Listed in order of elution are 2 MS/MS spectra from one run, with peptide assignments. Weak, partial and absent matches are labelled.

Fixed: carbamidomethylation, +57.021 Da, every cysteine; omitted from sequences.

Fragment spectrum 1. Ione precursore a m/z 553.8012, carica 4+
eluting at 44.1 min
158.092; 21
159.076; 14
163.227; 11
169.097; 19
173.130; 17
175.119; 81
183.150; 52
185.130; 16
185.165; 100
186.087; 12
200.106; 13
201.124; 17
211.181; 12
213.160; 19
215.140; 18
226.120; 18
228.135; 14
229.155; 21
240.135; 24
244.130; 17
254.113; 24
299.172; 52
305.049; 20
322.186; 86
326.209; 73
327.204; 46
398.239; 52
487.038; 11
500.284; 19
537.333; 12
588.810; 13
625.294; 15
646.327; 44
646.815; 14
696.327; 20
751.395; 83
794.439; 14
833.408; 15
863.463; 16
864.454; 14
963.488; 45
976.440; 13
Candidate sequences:
#1 VINALAQPIDGRGPIASSEFR isolated at M+1 80%
#2 VINALAQ[Deamidated]PIDGRGPIASSEFR 20%
A deamidated peptide is hard to tell from a heavier isotope of the unmodified one.
Observed mass: 2211.176 Da (M+1 peak)
Fragment annotation for the first candidate: y1-NH3 at 158.092, internal AS at 159.076, y1 at 175.119, internal AL at 185.130, a2 at 185.165, internal NA at 186.087, b2 at 213.160, y3++ at 226.120, internal IN at 228.135, internal INA at 299.172, y2 at 322.186, b3 at 327.204, b4 at 398.239, y11++ at 588.810, y5 at 625.294, y12++ at 646.327, y6 at 696.327, y14++ at 751.395, y9 at 963.488

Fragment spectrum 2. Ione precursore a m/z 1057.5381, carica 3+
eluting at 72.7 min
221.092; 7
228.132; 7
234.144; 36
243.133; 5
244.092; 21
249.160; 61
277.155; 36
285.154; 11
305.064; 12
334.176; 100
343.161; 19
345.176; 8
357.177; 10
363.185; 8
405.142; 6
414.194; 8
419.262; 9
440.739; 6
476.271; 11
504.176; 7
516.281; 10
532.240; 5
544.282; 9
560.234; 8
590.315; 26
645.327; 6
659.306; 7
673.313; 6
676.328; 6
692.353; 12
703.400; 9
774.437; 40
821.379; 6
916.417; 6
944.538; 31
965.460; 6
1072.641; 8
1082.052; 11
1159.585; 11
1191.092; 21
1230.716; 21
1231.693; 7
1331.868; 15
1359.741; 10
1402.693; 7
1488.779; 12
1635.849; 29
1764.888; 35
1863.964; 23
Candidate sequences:
#1 IYGLNEVM[Oxidation]AGELVEFEEGTKGIALNLESK isolated at M+1 80%
#2 IYGLN[Deamidated]EVM[Oxidation]AGELVEFEEGTKGIALNLESK 15%
A deamidated peptide is hard to tell from a heavier isotope of the unmodified one.
Observed mass: 3169.592 Da (M+1 peak)
Fragment annotation for the first candidate: internal YG at 221.092, internal LN at 228.132, y2 at 234.144, internal EL at 243.133, internal NE at 244.092, a2 at 249.160, b2 at 277.155, internal GLN at 285.154, b3 at 334.176, internal NEV at 343.161, y3-H2O at 345.176, internal LNE at 357.177, y3 at 363.185, internal M[Oxidation]AGE at 405.142, internal GLNE at 414.194, y4 at 476.271, b5-NH3 at 544.282, y5 at 590.315, b6-NH3 at 673.313, y6 at 703.400, y7 at 774.437, y9 at 944.538, y10 at 1072.641, y20++ at 1082.052, y22++ at 1191.092, y12 at 1230.716, y13 at 1359.741, y14 at 1488.779, y15 at 1635.849, y16 at 1764.888, y17 at 1863.964

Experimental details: The proteins were cleaved with trypsin. How were the spectra acquired? On Q Exactive HF, using HCD.